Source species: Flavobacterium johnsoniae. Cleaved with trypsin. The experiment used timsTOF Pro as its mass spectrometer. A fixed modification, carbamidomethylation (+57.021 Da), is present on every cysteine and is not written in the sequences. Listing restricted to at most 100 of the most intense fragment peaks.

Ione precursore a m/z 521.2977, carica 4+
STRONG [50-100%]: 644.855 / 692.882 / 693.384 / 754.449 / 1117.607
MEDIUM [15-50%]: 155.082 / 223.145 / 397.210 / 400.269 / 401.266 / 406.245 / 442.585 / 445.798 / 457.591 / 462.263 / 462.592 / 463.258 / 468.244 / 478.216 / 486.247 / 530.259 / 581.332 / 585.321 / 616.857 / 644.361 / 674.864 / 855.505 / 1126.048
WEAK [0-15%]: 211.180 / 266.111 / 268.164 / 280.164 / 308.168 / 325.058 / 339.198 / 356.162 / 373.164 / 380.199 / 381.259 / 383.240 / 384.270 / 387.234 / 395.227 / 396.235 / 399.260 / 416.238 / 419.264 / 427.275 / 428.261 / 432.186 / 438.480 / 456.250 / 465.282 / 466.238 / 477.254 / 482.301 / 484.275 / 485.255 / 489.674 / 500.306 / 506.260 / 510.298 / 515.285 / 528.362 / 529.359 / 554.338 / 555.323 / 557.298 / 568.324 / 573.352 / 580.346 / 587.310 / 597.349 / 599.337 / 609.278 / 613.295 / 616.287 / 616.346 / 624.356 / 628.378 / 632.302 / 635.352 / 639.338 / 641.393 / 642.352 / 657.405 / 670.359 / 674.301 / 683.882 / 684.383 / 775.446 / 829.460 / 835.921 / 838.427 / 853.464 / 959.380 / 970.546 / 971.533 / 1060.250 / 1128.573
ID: IAELTAVPGIFDTPEKPKR (confidence 0.99)
Modifications: none
Formula: C95H156N24O28
Error: +4.6 ppm
Explained intensity: 37%
Bond coverage: 10 of 18
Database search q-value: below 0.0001
Species: Flavobacterium johnsoniae
Measured neutral mass: 2081.162 Da
Residues the ladder does not order: I1-A6, G9-I10, P17-R19
What each peak is:
400.269  y3
528.362  y4
657.405  y5
754.449  y6
855.505  y7
428.261  y7²⁺
970.546  y8
1117.607  y9
644.361  y11²⁺
692.882  y12²⁺
462.263  y12³⁺
599.337  b6
383.240  y3-NH3
477.254  y8-NH3²⁺
635.352  y11-H2O²⁺
683.882  y12-H2O²⁺
510.298  b5-H2O
581.332  b6-H2O
456.250  int TPEK
530.259  int PGIFD
580.346  int PEKPK
684.383  y12-H2O²⁺ isotope
693.384  y12²⁺ isotope